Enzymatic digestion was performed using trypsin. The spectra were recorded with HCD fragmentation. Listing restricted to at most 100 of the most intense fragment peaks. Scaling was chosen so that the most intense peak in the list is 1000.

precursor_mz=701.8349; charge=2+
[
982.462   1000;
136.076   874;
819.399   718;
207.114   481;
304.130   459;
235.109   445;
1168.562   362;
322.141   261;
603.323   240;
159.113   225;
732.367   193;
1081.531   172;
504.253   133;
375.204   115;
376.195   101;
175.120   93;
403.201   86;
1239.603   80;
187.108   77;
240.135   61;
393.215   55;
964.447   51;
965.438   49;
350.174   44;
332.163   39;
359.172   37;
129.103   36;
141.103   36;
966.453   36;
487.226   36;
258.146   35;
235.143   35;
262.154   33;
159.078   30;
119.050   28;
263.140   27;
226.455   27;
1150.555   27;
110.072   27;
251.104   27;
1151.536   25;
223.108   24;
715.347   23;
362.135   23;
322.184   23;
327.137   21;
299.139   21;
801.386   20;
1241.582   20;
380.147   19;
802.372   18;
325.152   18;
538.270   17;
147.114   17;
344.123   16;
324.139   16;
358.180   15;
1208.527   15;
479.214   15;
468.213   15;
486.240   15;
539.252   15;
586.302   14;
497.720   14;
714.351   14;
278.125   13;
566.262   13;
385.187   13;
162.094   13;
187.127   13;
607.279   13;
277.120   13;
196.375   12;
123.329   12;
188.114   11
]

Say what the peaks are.
y8 = 982.46 | Y immonium = 136.08 | y7 = 819.40 | a2 = 207.11 | b3-18 = 304.13 | b2 = 235.11 | y10 = 1168.56 | b3 = 322.14 | y5 = 603.32 | int(SV-28) = 159.11 | y6 = 732.37 | y9 = 1081.53 | y4 = 504.25 | y3 = 376.20 | y1 = 175.12 | b4-18 = 403.20 | y11 = 1239.60 | int(SV) = 187.11 | int(ASV-18) = 240.14 | y8-18 = 964.45 | y8-17 = 965.44 | int(SVY) = 350.17 | int(SVY-18) = 332.16 | y3-17 = 359.17 | y4-17 = 487.23 | int(ASV) = 258.15 | int(VY-28) = 235.14 | y2 = 262.15 | int(AS) = 159.08 | int(VY) = 263.14 | y10-18 = 1150.56 | int(YS) = 251.10 | y10-17 = 1151.54 | int(YS-28) = 223.11 | y6-17 = 715.35 | int(YSE-18) = 362.14 | y7-18 = 801.39 | int(YSE) = 380.15 | y7-17 = 802.37 | int(VYSE) = 479.21 | y4-18 = 486.24 | y5-17 = 586.30 | y6-18 = 714.35 | b5-18 = 566.26 | int(SV) isotope = 188.11

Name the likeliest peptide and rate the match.
YASVYSEVQNSR
Confidence: confident

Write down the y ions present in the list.
y1, y2, y3, y4, y5, y6, y7, y8, y9, y10 and y11.

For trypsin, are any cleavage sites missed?
None present.

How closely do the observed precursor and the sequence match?
Theoretical m/z = 701.8335, thus error = +2.0 ppm.

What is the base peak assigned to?
The peak at m/z 982.462 comes from y8, that is, the last 8 residues (YSEVQNSR), charge 1+.